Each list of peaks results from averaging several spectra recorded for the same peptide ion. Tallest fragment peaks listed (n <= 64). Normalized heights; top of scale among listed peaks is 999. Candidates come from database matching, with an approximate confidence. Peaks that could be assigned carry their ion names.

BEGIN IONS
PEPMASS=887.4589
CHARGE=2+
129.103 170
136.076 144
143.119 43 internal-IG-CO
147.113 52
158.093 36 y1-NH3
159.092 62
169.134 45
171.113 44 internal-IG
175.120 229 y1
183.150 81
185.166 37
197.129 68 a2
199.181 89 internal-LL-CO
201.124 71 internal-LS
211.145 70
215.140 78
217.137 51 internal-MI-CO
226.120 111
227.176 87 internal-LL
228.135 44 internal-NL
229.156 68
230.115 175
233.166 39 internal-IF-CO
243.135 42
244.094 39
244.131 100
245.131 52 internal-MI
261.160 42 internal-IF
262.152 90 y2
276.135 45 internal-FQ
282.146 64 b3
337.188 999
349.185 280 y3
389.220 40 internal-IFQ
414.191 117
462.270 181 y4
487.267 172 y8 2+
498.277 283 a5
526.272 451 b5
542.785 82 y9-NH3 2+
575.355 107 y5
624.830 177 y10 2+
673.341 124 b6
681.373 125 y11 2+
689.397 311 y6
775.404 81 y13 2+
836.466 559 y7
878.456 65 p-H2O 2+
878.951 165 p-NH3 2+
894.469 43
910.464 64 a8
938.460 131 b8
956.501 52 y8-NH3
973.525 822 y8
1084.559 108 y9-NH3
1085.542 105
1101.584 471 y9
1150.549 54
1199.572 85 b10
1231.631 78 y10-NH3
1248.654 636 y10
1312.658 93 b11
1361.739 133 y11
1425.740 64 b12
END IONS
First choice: Q(pyro)IGMIFQHFNLLSSR [high]
Mods: cyclisation to pyroglutamate on Q1
Elemental formula: C81H124N22O21S
Theoretical neutral mass: 1772.9032 Da
Share of listed intensity explained: 73%
Protein match: Methionine import ATP-binding protein MetN (metN, P30750)

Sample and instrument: Origin (species): Escherichia coli. The spectra were recorded with HCD fragmentation.